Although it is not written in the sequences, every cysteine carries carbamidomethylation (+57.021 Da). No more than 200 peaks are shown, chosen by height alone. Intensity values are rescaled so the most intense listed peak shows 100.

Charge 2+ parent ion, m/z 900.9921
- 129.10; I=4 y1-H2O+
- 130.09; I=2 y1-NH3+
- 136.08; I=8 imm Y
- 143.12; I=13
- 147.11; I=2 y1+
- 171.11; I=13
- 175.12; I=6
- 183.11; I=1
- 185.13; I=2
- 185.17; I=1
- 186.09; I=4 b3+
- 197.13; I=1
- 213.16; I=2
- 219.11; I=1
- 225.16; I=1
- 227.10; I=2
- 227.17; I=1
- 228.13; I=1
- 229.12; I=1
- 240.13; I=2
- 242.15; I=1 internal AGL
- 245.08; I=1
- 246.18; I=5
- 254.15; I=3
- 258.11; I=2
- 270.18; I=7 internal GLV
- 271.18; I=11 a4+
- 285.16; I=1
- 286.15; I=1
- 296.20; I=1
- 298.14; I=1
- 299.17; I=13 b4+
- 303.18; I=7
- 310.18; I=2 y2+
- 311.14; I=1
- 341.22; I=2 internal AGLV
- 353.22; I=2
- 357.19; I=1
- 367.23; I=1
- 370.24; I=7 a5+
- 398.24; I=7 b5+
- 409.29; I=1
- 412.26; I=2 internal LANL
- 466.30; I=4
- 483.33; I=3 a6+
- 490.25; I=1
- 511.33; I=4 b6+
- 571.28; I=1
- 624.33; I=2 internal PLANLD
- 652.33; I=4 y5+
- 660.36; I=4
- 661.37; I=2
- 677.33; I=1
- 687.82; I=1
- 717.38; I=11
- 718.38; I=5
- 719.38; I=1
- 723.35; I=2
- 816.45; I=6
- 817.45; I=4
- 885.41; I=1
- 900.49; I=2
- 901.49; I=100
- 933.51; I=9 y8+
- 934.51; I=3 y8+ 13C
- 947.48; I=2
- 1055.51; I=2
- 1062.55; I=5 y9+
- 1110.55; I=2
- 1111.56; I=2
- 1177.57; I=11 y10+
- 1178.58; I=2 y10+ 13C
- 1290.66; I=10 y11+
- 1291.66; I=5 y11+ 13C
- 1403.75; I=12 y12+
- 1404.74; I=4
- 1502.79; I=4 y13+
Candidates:
1) GAGLVLLDEPLANLDYK, probability 99%
Chemical formula: C82H133N19O26
Mass error: +1.5 ppm
Intensity explained: 38%
Backbone bonds with an ion: 10 of 16
Protein's organism: Paracoccus denitrificans
Residues whose order the peaks leave open: G1-G3, P10-A12, N13-D15

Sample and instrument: Species: Paracoccus denitrificans PD1222. Conditions of this sample: strain: PD1222; material: cells; time: mid-exponential phase; extract: SDS lysate, tryptic peptides (SP3). Enzyme used for proteolysis: trypsin. The instrument was Q Exactive.